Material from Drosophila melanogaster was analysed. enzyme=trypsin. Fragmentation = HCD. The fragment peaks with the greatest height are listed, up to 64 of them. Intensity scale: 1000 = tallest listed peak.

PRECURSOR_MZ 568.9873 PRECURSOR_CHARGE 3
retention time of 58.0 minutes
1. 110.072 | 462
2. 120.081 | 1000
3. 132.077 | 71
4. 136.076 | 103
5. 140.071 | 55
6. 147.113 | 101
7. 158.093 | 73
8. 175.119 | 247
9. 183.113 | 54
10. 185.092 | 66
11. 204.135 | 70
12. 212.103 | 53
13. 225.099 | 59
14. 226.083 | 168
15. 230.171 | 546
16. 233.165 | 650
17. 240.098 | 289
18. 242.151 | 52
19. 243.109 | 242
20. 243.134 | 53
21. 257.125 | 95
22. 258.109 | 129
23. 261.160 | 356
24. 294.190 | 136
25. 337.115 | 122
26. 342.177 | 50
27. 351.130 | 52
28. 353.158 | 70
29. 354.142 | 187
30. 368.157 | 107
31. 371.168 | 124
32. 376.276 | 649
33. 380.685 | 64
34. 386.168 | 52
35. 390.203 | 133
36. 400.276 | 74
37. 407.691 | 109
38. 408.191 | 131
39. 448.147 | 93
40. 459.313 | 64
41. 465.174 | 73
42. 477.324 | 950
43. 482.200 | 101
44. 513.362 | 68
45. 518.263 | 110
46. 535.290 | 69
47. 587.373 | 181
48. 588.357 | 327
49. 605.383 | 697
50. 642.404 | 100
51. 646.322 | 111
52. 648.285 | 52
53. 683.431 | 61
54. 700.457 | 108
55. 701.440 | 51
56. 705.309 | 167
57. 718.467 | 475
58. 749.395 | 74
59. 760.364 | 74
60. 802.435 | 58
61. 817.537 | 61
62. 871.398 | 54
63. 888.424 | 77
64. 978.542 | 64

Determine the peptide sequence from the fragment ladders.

The 3+ precursor ion, m/z 568.9873, has neutral mass 1703.940 Da.

y ions, from the C-terminus, starting at water plus a proton (19.018):
y1 376.276: +357.258 = K(+229.16)
y2 477.324: +101.048 = T
y3 605.383: +128.059 = Q
y4 718.467: +113.084 = L/I
y5 817.537: +99.070 = V
From the end of the y ladder to the whole peptide (MH+): 887.41 = a gap (residues unknown)

Start at 1.007 (a proton) and follow the b series from the N-terminus:
b2 261.160: +260.153 = perhaps F + L/I (order unknown)
b3 390.203: +129.043 = E
b4 518.263: +128.060 = Q
b5 646.322: +128.059 = Q
b6 760.364: +114.042 = N
b7 888.424: +128.060 = Q

From these steps alone: {260.153}EQQNQVLQTK[TMT6plex]. L = Leu or Ile.

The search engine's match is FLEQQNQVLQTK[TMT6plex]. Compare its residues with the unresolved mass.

FL weighs 260.152, for the gap of 260.153.
The peptide's calculated mass is 1703.941 Da.

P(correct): 99%
Identified fragments:
120.081: immonium F
477.324: y2
605.383: y3
233.165: a2
376.276: y1
230.171: cleaved tag
718.467: y4
261.160: b2
588.357: y3-NH3
240.098: int. EQ-H2O
243.109: int. QN
587.373: y3-H2O
294.190: y3-H2O++
390.203: b3
258.109: int. EQ
371.168: int. QQN
646.322: b5
518.263: b4
700.457: y4-H2O
368.157: int. EQQ-H2O
257.125: int. QQ
888.424: b7
760.364: b6
459.313: y2-H2O
817.537: y5
871.398: b7-NH3
243.134: int. LE
242.151: int. LQ
386.168: int. EQQ
701.440: y4-NH3
342.177: int. NQV